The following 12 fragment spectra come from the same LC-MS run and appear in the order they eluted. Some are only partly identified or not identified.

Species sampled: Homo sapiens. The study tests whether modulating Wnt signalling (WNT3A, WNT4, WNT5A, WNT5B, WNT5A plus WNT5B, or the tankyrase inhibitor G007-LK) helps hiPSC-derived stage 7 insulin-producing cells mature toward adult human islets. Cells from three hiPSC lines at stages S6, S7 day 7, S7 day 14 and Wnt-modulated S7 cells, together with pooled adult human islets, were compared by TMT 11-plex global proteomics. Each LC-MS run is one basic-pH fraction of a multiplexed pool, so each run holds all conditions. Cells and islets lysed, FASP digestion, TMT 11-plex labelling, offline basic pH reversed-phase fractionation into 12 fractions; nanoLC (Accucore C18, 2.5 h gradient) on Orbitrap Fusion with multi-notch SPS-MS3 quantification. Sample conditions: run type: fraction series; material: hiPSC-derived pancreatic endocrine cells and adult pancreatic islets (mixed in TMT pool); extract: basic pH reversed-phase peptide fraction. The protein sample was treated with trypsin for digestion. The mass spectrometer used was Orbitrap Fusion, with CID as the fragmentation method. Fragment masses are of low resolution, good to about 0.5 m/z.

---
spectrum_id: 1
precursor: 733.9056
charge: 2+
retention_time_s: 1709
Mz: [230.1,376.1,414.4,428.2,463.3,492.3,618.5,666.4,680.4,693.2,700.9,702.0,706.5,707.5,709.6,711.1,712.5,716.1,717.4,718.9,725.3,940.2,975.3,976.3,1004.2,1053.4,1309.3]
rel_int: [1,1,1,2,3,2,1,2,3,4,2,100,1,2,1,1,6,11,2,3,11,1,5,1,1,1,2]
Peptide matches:
  [TMT6plex]-ALSM[Oxidation]NSGNAK[TMT6plex]	90%
Theoretical neutral mass: 1465.7965 Da
Ion assignments: 725.3 (precursor-18(2+)); 618.5 (y4); 414.4 (b2)

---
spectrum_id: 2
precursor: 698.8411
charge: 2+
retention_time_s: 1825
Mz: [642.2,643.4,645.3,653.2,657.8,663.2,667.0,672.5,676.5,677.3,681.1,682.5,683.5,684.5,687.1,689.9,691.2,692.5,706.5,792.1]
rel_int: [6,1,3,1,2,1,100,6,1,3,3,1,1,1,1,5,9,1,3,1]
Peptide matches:
  [TMT6plex]-VC[Carbamidomethyl]SDTPSVM[Oxidation]R	60%
Ion assignments: 691.2 (b4); 689.9 (precursor-18(2+))

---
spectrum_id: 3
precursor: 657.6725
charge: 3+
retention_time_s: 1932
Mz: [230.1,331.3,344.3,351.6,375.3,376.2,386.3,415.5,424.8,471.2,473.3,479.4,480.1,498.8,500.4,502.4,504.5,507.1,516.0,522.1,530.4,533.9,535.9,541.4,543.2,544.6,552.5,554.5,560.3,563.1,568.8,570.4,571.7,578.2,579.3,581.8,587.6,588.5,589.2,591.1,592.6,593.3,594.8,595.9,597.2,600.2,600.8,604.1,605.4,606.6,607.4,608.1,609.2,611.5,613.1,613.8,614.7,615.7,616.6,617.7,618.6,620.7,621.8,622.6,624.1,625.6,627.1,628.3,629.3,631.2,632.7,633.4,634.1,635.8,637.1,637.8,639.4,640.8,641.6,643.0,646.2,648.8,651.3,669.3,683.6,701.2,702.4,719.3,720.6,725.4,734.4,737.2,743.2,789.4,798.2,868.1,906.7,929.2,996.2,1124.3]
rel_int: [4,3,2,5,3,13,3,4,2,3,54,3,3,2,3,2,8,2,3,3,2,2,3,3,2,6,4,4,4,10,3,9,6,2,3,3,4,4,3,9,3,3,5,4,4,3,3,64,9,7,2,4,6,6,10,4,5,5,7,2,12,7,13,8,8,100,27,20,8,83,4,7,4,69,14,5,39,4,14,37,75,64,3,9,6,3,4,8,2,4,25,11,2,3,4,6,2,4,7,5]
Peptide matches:
  [TMT6plex]-EYSQMQQQNTQK[TMT6plex]	90%
Theoretical neutral mass: 1969.9933 Da
Ion assignments: 627.1 (b8(2+)); 734.4 (b10(2+)); 376.2 (y1); 737.2 (b4); 563.1 (b7(2+)); 605.4 (y3); 591.1 (b3-18); 719.3 (y4)

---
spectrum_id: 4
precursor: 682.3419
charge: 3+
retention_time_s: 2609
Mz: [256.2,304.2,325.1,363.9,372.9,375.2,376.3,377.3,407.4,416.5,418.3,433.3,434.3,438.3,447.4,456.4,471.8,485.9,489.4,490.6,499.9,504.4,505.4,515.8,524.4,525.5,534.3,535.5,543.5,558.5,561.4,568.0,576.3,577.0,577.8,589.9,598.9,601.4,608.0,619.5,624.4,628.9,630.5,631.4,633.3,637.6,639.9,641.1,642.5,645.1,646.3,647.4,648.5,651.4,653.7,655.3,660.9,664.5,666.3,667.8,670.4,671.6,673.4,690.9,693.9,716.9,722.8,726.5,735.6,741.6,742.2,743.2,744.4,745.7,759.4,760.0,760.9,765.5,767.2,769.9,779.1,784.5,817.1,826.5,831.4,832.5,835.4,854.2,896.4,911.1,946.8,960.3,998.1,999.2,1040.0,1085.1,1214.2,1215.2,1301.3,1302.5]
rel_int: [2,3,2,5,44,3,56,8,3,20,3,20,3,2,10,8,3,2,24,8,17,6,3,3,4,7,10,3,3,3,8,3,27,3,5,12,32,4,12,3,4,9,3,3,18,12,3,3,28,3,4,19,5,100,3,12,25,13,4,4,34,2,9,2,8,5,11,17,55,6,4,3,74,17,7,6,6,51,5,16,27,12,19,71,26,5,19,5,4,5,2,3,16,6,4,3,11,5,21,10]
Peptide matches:
  [TMT6plex]-STSM[Oxidation]DSGSSESPASLK[TMT6plex]	99%
Theoretical neutral mass: 2044.0036 Da
Ion assignments: 651.4 (b11(2+)); 744.4 (y5); 826.5 (b15-18(2+)); 376.3 (y1); 735.6 (b13(2+)); 372.9 (y5(2+)); 598.9 (b10-18(2+)); 642.5 (b11-18(2+)); 779.1 (b14(2+)); 576.3 (y3); 831.4 (y6); 489.4 (y2); 1301.3 (b11); 416.5 (y6(2+)); 647.4 (y4); 835.4 (b15(2+)); 726.5 (b13-18(2+) or y5-18); 499.9 (b8(2+)); 769.9 (b14-18(2+)); 608.0 (b10(2+)); 1302.5 (b11 M+1); 534.3 (b9-18(2+)); 377.3 (y1 M+1); 854.2 (b6); 832.5 (y6 M+1); 767.2 (b5); 648.5 (y4 M+1); 524.4 (y8(2+)); 639.9 (y11(2+)); 418.3 (b2)

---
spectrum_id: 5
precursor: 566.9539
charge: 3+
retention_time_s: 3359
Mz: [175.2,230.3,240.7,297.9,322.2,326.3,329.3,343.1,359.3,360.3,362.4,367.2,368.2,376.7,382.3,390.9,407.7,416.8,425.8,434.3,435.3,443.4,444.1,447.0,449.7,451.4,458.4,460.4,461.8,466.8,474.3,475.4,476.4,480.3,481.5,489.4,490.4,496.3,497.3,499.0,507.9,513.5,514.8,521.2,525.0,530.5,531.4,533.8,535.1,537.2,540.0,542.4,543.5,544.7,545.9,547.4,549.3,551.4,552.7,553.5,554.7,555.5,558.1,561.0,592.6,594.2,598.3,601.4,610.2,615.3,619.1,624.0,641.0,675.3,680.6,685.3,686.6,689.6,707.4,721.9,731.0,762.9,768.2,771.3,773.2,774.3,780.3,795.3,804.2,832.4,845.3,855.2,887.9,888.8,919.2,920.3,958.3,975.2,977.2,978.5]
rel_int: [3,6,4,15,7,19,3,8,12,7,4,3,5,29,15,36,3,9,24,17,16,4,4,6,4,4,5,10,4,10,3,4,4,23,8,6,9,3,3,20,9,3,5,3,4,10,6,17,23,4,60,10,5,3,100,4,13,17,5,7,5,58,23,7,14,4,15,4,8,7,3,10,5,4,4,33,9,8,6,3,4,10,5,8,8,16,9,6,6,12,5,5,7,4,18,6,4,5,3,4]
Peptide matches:
  [TMT6plex]-IHNGESM[Oxidation]SYLFR	99%
Theoretical neutral mass: 1697.8398 Da
Ion assignments: 390.9 (b5(2+)); 685.3 (y5); 480.3 (b2); 326.3 (b4(2+)); 551.4 (b8(2+)); 434.3 (b6(2+)); 598.3 (y4); 297.9 (b3(2+)); 832.4 (y6); 542.4 (b8-18(2+)); 762.9 (b11(2+)); 460.4 (y7(2+)); 507.9 (b7(2+)); 780.3 (b5); 416.8 (y6(2+)); 689.6 (b10(2+)); 610.2 (y10(2+)); 322.2 (y2); 175.2 (y1)

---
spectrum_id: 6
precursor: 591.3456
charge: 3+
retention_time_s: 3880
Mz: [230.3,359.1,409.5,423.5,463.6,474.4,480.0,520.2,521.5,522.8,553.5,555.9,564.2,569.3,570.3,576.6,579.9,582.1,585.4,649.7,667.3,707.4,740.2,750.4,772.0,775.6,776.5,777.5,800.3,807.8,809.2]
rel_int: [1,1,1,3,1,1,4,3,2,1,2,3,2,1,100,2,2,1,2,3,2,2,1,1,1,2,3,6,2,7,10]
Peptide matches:
  [TMT6plex]-EK[TMT6plex]ELM[Oxidation]GFSK[TMT6plex]	90%
Theoretical neutral mass: 1771.0158 Da
Ion assignments: 480.0 (b4(2+)); 423.5 (b3(2+)); 667.3 (y4); 585.4 (precursor-18(3+))

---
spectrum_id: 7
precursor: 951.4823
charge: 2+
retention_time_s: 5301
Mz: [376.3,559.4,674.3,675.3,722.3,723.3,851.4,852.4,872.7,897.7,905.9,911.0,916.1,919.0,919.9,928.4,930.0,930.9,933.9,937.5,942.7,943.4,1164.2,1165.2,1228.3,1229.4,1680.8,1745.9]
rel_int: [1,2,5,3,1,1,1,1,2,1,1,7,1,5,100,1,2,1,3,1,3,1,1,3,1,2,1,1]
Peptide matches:
  [TMT6plex]-SIEDM[Oxidation]TEEAFQK[TMT6plex]	90%
Theoretical neutral mass: 1900.9494 Da
Ion assignments: 674.3 (b4); 942.7 (precursor-18(2+)); 675.3 (b4 M+1); 851.4 (y5); 376.3 (y1)

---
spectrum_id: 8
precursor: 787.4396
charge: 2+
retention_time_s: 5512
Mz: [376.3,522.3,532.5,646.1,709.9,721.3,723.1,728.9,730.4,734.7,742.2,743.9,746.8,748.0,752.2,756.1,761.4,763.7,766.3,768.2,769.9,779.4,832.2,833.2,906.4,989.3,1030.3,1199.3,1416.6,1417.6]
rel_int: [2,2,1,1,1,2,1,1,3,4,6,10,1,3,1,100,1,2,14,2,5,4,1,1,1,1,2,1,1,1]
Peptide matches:
  [TMT6plex]-YEM[Oxidation]YPLGVK[TMT6plex]	90%
Theoretical neutral mass: 1572.8627 Da
Ion assignments: 779.4 (precursor-17(2+)); 376.3 (y1)

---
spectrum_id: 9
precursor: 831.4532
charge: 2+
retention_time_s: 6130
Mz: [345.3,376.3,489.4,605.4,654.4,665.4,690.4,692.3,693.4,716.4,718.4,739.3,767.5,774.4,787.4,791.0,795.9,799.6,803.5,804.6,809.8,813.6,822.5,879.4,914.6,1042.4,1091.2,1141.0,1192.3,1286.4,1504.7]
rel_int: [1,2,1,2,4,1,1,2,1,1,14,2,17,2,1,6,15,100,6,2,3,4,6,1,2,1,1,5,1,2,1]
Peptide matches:
  [TMT6plex]-DQM[Oxidation]YYNLLK[TMT6plex]	90%
Theoretical neutral mass: 1660.8900 Da
Ion assignments: 822.5 (precursor-18(2+)); 376.3 (y1); 489.4 (y2)

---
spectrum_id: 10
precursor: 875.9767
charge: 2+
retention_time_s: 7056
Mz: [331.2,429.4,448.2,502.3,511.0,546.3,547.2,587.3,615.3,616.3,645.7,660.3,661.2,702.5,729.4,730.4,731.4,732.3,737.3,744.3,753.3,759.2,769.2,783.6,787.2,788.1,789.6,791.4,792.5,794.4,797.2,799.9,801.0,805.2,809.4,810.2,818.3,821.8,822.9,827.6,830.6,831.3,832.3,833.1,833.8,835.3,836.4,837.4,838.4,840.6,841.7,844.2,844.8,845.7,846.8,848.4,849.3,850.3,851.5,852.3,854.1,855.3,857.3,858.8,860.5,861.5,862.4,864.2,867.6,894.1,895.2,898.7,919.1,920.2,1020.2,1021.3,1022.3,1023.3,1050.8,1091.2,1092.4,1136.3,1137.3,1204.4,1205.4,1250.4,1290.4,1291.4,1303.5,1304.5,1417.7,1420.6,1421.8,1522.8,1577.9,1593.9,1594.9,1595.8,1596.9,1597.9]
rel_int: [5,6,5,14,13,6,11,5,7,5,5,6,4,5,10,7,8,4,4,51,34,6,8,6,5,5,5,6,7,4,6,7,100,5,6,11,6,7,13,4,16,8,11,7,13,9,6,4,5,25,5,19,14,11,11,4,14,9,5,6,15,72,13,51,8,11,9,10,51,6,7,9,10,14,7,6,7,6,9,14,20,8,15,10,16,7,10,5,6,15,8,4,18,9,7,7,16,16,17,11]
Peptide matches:
  [TMT6plex]-TGNLNQYAIVLC[Carbamidomethyl]R	90%
Theoretical neutral mass: 1749.9399 Da
Ion assignments: 502.3 (b3); 857.3 (b6); 547.2 (y4); 729.4 (b5); 731.4 (y6); 615.3 (b4); 660.3 (y5); 448.2 (y3); 331.2 (b1); 587.3 (a4); 1420.6 (y12); 732.3 (y6 M+1)

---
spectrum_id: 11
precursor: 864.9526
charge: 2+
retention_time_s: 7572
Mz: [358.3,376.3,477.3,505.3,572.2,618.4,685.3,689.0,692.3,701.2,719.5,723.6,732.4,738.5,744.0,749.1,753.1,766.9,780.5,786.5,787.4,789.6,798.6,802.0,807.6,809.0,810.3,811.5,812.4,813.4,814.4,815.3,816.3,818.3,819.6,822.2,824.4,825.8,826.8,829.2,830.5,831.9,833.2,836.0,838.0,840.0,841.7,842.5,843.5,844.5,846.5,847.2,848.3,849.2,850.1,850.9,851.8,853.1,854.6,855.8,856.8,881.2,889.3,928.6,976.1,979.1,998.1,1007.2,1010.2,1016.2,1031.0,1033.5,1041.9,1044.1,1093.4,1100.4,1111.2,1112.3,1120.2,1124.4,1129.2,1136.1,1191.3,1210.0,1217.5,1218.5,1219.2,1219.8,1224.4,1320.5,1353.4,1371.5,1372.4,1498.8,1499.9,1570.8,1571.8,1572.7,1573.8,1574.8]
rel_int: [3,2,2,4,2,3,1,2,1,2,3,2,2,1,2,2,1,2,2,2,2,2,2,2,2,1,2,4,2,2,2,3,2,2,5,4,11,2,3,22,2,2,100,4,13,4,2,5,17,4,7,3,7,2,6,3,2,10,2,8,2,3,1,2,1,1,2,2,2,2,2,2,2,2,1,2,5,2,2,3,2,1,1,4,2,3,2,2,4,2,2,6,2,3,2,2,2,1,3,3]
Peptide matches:
  [TMT6plex]-QFLTEQC[Carbamidomethyl]IASFR	90%
Theoretical neutral mass: 1727.8868 Da
Ion assignments: 855.8 (precursor-18(2+)); 848.3 (b5); 1371.5 (y11); 505.3 (b2); 1224.4 (y10); 618.4 (b3); 719.5 (b4); 881.2 (y7); 1010.2 (y8); 849.2 (b5 M+1); 1372.4 (y11 M+1)

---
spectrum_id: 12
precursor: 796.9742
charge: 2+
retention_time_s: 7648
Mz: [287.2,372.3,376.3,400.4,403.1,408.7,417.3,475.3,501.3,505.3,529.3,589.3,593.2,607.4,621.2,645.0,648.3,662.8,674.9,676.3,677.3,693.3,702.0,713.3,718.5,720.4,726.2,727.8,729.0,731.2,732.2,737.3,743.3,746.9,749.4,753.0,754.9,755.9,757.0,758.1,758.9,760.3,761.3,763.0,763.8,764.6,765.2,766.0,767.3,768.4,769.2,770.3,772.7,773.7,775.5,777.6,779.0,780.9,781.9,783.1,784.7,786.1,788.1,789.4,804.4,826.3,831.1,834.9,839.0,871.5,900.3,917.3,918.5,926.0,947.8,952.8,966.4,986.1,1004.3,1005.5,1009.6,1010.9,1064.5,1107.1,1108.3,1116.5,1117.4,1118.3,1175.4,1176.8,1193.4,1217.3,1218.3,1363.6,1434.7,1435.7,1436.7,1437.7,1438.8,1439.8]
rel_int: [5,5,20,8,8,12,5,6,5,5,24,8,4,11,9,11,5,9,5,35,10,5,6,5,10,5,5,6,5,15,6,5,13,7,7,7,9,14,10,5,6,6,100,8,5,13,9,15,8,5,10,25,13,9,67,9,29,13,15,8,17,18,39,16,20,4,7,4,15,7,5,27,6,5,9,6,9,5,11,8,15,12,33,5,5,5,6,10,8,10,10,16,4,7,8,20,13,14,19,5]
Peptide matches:
  [TMT6plex]-GLEFQISNVK[TMT6plex]	99%
Theoretical neutral mass: 1591.9339 Da
Ion assignments: 788.1 (precursor-18(2+)); 676.3 (y4 or b4); 1064.5 (y7); 917.3 (b6 or y6); 529.3 (b3); 804.4 (b5); 376.3 (y1); 789.4 (y5); 1004.3 (b7); 589.3 (y3); 1005.5 (b7 M+1); 475.3 (y2); 501.3 (a3); 372.3 (a2); 648.3 (a4); 287.2 (b1)